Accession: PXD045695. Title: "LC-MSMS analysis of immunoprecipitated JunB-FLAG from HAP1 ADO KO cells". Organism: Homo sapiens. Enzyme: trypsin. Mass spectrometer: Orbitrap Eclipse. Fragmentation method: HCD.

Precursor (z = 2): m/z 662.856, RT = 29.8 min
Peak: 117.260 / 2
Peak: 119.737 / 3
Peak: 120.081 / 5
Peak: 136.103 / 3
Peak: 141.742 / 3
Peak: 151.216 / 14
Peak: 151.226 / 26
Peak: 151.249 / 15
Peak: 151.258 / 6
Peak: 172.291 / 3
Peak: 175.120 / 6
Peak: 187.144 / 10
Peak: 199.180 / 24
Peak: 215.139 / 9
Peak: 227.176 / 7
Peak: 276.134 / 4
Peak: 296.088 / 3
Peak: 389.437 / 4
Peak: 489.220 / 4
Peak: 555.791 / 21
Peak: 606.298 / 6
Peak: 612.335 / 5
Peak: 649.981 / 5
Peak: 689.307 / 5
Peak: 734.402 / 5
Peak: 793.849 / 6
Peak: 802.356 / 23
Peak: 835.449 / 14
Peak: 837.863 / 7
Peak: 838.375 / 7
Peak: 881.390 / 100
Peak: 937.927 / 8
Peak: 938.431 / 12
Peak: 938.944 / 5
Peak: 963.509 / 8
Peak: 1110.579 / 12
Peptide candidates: {"TLFQTKNSVMR": "99%"}
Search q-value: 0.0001 | Source protein: CTP synthase 1 (CTPS1, P17812) | Species: Homo sapiens | Order taken from the database: K6-M10
Peaks accounted for:
mz,ion
555.791,y9^2+
835.449,y7
1110.579,y9
187.144,a2
215.139,b2
963.509,y8
175.120,y1
612.335,y10^2+
734.402,y6
120.081,imm F